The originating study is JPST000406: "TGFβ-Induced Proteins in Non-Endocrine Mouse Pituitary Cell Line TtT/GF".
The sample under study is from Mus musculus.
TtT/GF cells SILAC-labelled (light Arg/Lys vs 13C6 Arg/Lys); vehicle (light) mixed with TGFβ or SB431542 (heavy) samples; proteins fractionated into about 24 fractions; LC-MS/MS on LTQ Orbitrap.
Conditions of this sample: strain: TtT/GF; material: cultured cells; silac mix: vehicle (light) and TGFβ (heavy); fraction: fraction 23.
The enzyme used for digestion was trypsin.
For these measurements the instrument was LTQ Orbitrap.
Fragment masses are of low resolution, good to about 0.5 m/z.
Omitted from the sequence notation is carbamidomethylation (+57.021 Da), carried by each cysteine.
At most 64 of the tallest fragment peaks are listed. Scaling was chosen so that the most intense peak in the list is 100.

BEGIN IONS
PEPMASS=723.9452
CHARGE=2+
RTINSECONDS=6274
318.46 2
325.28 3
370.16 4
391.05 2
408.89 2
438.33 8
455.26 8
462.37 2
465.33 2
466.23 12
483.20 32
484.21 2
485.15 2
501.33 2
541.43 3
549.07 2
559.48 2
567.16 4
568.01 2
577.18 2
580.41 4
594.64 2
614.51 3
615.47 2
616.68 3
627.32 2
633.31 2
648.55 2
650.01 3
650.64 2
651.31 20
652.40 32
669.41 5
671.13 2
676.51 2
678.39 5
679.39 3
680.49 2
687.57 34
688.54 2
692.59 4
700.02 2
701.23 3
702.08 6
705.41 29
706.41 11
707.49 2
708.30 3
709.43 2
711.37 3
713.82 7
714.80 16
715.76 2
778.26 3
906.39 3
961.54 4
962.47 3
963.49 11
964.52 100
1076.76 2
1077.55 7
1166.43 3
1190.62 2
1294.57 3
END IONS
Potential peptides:
* AGQLLPVVQFLQK[+6.0201] (secure)
Modified residues: a heavy SILAC label on K13
Elemental formula: C62[13C]6H113N17O17
Theoretical neutral mass: 1445.8702 Da
Share of listed intensity explained: 57%
Backbone bonds with an ion: 7 of 12
Observed mass: 1445.876 Da
Explained peaks: 370.16 (b4), 455.26 (a5), 465.33 (b5-H2O), 466.23 (b5-NH3), 483.20 (b5), 484.21 (b5 M+1), 541.43 (y4), 580.41 (b6), 651.31 (y5-H2O or a7), 652.40 (y5-NH3), 669.41 (y5), 714.80 (precursor-H2O 2+), 778.26 (b8), 906.39 (b9), 964.52 (y8), 1077.55 (y9), 1166.43 (b11), 1294.57 (b12)